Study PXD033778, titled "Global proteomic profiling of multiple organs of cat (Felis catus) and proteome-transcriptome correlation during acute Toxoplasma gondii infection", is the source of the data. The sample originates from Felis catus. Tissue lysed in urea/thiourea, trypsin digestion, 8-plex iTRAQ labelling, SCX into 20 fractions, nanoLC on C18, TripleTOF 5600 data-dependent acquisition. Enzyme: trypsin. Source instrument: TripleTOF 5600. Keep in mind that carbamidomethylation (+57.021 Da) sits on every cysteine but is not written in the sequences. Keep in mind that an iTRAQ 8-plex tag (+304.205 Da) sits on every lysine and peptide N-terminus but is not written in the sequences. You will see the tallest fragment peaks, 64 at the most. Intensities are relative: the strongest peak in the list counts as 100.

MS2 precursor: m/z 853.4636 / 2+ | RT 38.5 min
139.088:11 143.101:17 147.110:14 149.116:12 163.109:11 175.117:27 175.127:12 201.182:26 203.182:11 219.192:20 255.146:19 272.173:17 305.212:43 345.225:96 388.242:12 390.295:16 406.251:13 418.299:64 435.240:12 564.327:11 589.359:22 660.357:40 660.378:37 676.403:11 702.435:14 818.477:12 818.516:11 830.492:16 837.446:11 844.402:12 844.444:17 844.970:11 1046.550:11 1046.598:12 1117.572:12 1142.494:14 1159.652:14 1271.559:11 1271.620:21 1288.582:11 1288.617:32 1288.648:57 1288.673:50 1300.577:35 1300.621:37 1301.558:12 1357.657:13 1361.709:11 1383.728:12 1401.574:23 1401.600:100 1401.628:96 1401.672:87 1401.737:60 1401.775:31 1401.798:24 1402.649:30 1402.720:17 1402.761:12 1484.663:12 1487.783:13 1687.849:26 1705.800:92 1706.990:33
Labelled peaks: 175.12 is y1, 345.23 is y3, 660.36 is y6, 1117.57 is y10, 1288.65 is y12, 418.30 is b1, 589.36 is b3, 702.44 is b4, 830.49 is b5, 1046.60 is b7, 1159.65 is b8, 1361.71 is b10, 1271.62 is y12-NH3, 1401.74 is b11-NH3, 390.30 is a1, 844.44 is prec-H2O++, 844.97 is prec-NH3++, 305.21 is tag ion
Proposed peptides:
1) IGNLQTDLSDGLR (prob. 0.99)
Modified residues: only the fixed ones; Elemental formula: C65[13C]7H124N21[15N]O25; Share of listed intensity explained: 32%; Backbone bonds with an ion: 8 of 12; Species: Felis catus; Order taken from the database: G2-N3, T6-D7, S9-D10, G11-L12